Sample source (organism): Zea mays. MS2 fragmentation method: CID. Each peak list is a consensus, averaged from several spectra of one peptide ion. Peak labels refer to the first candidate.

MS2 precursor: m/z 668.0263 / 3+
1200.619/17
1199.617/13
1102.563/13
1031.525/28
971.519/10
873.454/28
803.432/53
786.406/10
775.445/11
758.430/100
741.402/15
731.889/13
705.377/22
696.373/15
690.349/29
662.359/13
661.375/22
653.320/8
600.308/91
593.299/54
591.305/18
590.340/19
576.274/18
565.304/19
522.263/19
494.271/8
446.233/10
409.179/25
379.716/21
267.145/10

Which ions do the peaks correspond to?
y(6) (590.340) | y(7) (661.375) | y(8) (758.430) | y(8) 2+ (379.716) | y(9) (873.454) | y(11) (1031.525) | y(12) (1102.563) | y(13) (1199.617) | y(13) 2+ (600.308) | y(15) 2+ (705.377) | b(3) (409.179) | b(4) (522.263) | b(5) (593.299) | b(6) (690.349) | b(7) (803.432) | b(9) (971.519) | y(8)-NH3 (741.402) | y(13)-H2O 2+ (591.305) | y(15)-H2O 2+ (696.373) | y(16)-H2O 2+ (731.889) | b(5)-NH3 (576.274) | b(7)-NH3 (786.406) | a(2) (267.145) | a(4) (494.271) | a(5) (565.304) | a(6) (662.359) | a(7) (775.445) | internal-FNLA (446.233) | y(13) iso1 (1200.619)

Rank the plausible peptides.
FFNLAPLPAGTDPATGVVSK
ID confidence: firm, 99%

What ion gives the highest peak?
m/z 758.430, ion y(8), the last 8 residues (PATGVVSK), charge 1+.

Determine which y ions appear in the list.
y6, y7, y8, y9, y11, y12, y13 and y15.

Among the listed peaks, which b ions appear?
b3, b4, b5, b6, b7 and b9.